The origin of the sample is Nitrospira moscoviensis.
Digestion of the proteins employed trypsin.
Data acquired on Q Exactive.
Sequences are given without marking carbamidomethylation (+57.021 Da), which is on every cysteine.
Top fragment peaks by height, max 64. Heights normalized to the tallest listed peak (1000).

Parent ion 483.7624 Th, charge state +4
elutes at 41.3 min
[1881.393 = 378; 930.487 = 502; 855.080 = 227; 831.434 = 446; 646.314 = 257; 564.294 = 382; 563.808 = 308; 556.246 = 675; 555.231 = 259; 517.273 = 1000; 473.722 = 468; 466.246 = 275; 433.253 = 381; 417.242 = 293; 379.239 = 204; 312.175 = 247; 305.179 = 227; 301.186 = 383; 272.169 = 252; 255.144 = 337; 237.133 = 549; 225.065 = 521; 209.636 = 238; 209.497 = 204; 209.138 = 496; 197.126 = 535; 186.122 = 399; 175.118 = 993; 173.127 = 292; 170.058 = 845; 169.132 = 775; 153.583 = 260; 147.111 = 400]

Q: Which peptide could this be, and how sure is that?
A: HVPVMIEPVVGKEPASSR
Confidence: confident

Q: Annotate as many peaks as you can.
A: y1 = 175.118 | a2 = 209.138 | b2 = 237.133 | b4 = 433.253 | y5 = 517.273 | y11^2+ = 563.808 | b5 = 564.294 | y6 = 646.314 | y8 = 831.434 | y9 = 930.487

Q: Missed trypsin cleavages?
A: 1 missed, following K12.

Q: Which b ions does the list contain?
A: b2, b4 and b5.